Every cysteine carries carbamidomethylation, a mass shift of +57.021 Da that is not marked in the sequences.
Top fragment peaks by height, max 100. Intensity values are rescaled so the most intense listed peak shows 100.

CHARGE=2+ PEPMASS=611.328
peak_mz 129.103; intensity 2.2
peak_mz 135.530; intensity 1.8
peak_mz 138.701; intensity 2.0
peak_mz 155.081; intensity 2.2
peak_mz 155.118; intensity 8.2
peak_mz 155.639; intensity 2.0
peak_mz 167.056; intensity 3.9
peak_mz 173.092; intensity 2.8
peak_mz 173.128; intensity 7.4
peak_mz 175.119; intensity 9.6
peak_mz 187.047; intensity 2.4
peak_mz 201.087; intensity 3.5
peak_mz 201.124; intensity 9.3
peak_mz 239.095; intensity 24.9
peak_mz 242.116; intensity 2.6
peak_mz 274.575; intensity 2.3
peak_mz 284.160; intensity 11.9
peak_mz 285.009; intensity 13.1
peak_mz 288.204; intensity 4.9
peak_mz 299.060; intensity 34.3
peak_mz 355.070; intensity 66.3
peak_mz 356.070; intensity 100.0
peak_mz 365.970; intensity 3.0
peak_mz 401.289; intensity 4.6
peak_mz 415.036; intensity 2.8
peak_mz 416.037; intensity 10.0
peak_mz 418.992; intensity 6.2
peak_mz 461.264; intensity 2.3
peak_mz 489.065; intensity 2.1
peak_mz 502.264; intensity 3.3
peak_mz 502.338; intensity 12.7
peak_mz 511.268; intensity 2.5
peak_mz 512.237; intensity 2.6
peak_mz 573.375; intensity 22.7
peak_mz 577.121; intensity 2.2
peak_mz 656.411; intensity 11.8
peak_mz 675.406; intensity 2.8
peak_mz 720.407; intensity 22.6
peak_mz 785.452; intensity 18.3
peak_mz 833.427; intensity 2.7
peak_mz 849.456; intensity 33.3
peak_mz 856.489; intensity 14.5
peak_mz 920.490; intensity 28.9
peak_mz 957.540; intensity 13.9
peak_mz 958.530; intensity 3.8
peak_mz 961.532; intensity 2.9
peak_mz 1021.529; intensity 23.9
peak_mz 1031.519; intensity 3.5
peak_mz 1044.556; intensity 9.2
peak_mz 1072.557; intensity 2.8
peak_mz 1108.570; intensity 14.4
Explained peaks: 175.119: y1 | 288.204: y2 | 401.289: y3 | 502.338: y4 | 573.375: y5 | 720.407: y6 | 849.456: y7 | 920.490: y8 | 1021.529: y9 | 511.268: y9(2+) | 1108.570: y10 | 201.124: b2 | 656.411: y6-CH4SO | 785.452: y7-CH4SO | 856.489: y8-CH4SO | 957.540: y9-CH4SO | 502.264: y9-H2O(2+) | 284.160: b3-H2O | 173.128: a2
Suggested sequence: LSTAEM[+15.9949]ATLLR (0.99)
Mods: oxidation on M6
Intensity explained: 45%
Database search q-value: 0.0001
Stretches of unproven order: none

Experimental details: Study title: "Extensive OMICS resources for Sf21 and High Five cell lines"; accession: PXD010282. Organisms in this study: Spodoptera frugiperda and Trichoplusia ni. The protease here was trypsin. Fragment m/z values are singly charged equivalents where a charge could be assigned, and as recorded otherwise.